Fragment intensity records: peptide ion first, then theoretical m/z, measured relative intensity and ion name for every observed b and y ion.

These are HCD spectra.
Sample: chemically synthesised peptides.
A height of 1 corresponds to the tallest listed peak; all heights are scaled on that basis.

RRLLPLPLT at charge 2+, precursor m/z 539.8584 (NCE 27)
120.066,0.29 y(1)
233.150,0.19 y(2)
313.210,0.04 b(2)
330.202,0.47 y(3)
375.261,0.27 b(6)^2+
423.787,0.29 b(7)^2+
426.294,0.04 b(3)
443.286,0.02 y(4)
480.329,1.00 b(8)^2+
653.423,0.05 y(6)
749.514,0.26 b(6)

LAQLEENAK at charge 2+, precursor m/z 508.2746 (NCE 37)
147.113,0.42 y(1)
185.128,0.72 b(2)
218.150,0.41 y(2)
313.187,0.42 b(3)
332.193,0.75 y(3)
352.185,0.02 y(6)^2+
426.271,0.02 b(4)
461.235,0.65 y(4)
590.278,0.89 y(5)
703.362,1.00 y(6)
831.421,0.23 y(7)
902.458,0.37 y(8)

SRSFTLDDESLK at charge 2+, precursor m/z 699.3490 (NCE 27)
147.113,0.94 y(1)
244.140,0.15 b(2)
260.197,0.42 y(2)
331.172,0.04 b(3)
347.229,0.54 y(3)
404.203,0.03 b(7)^2+
461.717,0.06 b(8)^2+
476.271,0.95 y(4)
478.241,0.06 b(4)
526.238,0.10 b(9)^2+
569.754,0.15 b(10)^2+
579.289,0.10 b(5)
591.298,0.61 y(5)
626.296,0.02 b(11)^2+
655.833,0.03 y(11)^2+
692.373,0.24 b(6)
706.325,0.16 y(6)
807.400,0.82 b(7)
819.409,0.11 y(7)
920.457,0.12 y(8)
922.427,1.00 b(8)
1051.469,0.49 b(9)
1067.526,0.06 y(9)
1138.501,0.79 b(10)
1154.558,0.22 y(10)
1251.585,0.76 b(11)

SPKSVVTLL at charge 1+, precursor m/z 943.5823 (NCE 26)
313.187,0.08 b(3)
400.219,0.07 b(4)
499.287,0.20 b(5)
598.356,0.60 b(6)
699.404,0.35 b(7)
759.497,0.17 y(7)
812.488,1.00 b(8)

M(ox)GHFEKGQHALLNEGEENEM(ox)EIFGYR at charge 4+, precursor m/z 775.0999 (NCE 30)
175.119,0.19 y(1)
328.182,0.02 y(5)^2+
338.182,0.07 y(2)
342.123,0.07 b(3)
395.204,0.53 y(3)
466.221,0.02 y(7)^2+
489.191,0.02 b(4)
534.738,0.06 b(9)^2+
542.272,1.00 y(4)
555.932,0.03 b(15)^3+
570.256,0.16 b(10)^2+
598.946,0.02 b(16)^3+
618.234,0.03 b(5)
626.798,0.22 b(11)^2+
641.960,0.02 b(17)^3+
655.356,0.43 y(5)
683.340,0.22 b(12)^2+
722.988,0.13 b(19)^3+
740.362,0.22 b(13)^2+
745.317,0.03 y(12)^2+
784.399,0.48 y(6)
804.883,0.22 b(14)^2+
833.394,0.23 b(15)^2+
897.915,0.29 b(16)^2+
931.434,0.28 y(7)
962.436,0.21 b(17)^2+
1019.458,0.08 b(18)^2+
1060.477,0.10 y(8)
1068.468,0.03 b(9)
1083.979,0.10 b(19)^2+
1174.520,0.08 y(9)

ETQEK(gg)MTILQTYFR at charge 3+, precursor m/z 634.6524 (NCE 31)
175.119,0.09 y(1)
231.098,0.05 b(2)
322.187,0.10 y(2)
357.682,0.02 y(5)^2+
359.156,0.03 b(3)
414.224,0.06 y(6)^2+
481.716,0.02 b(7)^2+
485.251,0.21 y(3)
488.199,0.03 b(4)
538.258,0.02 b(8)^2+
586.298,0.72 y(4)
594.800,0.01 b(9)^2+
707.879,0.04 y(10)^2+
714.357,1.00 y(5)
730.337,0.03 b(5)
772.401,0.01 y(11)^2+
827.441,0.82 y(6)
861.377,0.03 b(6)
940.525,0.16 y(7)
962.425,0.08 b(7)
1041.573,0.13 y(8)
1075.509,0.06 b(8)
1172.613,0.04 y(9)
1188.593,0.01 b(9)